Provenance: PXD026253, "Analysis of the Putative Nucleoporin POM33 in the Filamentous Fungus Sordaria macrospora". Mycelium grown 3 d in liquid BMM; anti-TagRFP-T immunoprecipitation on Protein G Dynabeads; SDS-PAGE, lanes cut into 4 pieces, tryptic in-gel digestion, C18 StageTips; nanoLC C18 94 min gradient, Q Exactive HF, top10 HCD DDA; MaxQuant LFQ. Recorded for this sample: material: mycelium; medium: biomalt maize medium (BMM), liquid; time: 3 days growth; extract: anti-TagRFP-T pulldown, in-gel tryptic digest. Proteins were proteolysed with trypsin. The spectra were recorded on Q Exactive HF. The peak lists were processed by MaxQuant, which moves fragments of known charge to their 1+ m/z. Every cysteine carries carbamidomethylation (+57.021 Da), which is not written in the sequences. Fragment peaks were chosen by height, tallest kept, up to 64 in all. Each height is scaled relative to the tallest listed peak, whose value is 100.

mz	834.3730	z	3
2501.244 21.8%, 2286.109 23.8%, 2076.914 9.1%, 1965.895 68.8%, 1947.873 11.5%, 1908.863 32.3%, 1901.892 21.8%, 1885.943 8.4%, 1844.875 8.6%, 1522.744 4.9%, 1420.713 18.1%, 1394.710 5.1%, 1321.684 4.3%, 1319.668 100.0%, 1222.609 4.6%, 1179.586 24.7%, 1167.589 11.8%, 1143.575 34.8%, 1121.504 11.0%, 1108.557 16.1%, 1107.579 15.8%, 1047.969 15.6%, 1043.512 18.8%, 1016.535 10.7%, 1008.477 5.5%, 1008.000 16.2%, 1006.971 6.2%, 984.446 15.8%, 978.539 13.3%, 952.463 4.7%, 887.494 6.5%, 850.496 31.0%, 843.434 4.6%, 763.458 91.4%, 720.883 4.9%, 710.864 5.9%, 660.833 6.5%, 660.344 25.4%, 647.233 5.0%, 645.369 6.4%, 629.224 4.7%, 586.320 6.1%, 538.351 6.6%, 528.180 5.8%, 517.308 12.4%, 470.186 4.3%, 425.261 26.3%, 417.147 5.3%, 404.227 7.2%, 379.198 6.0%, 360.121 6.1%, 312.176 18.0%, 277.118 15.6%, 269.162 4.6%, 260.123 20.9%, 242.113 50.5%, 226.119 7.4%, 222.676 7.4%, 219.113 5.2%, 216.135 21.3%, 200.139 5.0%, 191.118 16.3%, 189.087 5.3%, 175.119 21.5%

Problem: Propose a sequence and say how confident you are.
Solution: STAFEGPM[Oxidation]DETPDEQSPQILHR
Confidence: highly likely
Lower-ranked matches: -

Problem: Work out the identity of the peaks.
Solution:
175.119 → y1
189.087 → b2
191.118 → internal-AF-28
219.113 → internal-AF
226.119 → internal-PQ
242.113 → b3-18
260.123 → b3
277.118 → internal-FE
312.176 → y2
360.121 → internal-PM[Oxidation]D
417.147 → internal-GPM[Oxidation]D
425.261 → y3
470.186 → internal-PDEQ
538.351 → y4
660.344 → y11(2+)
710.864 → y12(2+)
763.458 → y6
850.496 → y7
978.539 → y8
1047.969 → y18(2+)
1107.579 → y9
1121.504 → y19(2+)
1222.609 → y10
1319.668 → y11
1420.713 → y12
1844.875 → y16-64
1901.892 → y17-64
1908.863 → y16
1947.873 → y17-18
1965.895 → y17
2076.914 → y18-18

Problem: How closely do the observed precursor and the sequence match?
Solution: Against the calculated m/z of 834.3798, the error is -8.2 ppm.